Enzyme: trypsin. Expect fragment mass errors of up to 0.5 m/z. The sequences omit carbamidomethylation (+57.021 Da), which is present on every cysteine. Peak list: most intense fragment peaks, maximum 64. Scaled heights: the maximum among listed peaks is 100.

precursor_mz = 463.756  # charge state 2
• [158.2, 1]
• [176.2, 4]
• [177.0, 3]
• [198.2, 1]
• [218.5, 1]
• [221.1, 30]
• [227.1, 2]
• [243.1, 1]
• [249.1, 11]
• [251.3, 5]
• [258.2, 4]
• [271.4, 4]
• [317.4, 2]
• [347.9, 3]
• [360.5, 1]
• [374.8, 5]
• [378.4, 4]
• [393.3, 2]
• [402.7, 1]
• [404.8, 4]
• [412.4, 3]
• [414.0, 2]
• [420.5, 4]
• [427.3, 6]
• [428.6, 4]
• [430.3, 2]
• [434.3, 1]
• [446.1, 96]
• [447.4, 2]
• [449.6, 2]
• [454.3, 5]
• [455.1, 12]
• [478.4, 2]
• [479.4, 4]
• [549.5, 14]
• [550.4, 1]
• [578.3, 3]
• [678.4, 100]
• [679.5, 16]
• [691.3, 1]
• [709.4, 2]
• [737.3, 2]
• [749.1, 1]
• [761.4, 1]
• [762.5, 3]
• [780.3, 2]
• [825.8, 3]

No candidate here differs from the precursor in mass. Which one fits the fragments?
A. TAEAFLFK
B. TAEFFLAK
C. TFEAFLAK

C, TFEAFLAK.

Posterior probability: 99%
Peaks accounted for:
221.1  a2+
249.1  b2+
378.4  b3+
455.1  parent-H2O++
549.5  y5+
550.4  y5+ isotope
578.3  b5-H2O+
678.4  y6+
679.5  y6+ isotope
762.5  b7-H2O+